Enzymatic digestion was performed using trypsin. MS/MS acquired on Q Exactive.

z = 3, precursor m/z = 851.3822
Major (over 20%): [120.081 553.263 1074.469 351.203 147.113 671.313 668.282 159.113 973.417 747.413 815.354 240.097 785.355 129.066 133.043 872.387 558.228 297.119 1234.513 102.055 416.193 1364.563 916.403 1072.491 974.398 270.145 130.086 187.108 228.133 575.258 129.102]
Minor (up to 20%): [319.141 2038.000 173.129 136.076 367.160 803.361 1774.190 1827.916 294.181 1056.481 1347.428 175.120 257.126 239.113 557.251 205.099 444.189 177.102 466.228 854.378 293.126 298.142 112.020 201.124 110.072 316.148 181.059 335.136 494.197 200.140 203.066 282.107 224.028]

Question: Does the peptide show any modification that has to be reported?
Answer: Yes, this peptide has carbamidomethylation on C13.

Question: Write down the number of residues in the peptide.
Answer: 23 residues.

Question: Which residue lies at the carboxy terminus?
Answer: K, that is, lysine.

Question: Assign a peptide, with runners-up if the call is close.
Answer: QQGFNLDSISVEC[+57.0215]TGTFDSDGFK, 99%

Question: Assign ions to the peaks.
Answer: 147.113 y1; 294.181 y2; 351.203 y3; 466.228 y4; 553.263 y5; 668.282 y6; 815.354 y7; 916.403 y8; 973.417 y9; 1074.469 y10; 1234.513 y11; 257.126 b2; 575.258 b5; 803.361 b7; 129.102 y1-H2O; 130.086 y1-NH3; 1056.481 y10-H2O; 239.113 b2-H2O; 240.097 b2-NH3; 297.119 b3-NH3; 444.189 b4-NH3; 557.251 b5-H2O; 558.228 b5-NH3; 671.313 b6-NH3; 785.355 b7-H2O; 872.387 b8-H2O; 1072.491 b10-H2O; 159.113 internal-SV-CO; 173.129 internal-SI-CO; 177.102 internal-GF-CO; 187.108 internal-SV; 200.140 internal-NL-CO; 201.124 internal-SI; 203.066 internal-DS; 205.099 internal-GF; 228.133 internal-NL; 298.142 internal-LDS-H2O; 316.148 internal-LDS; 319.141 internal-GFN; 102.055 imm(E); 120.081 imm(F); 133.043 imm(C(cam))

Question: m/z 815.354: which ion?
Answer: Peak m/z 815.354 -> y7: the last 7 residues (FDSDGFK), charge 1+.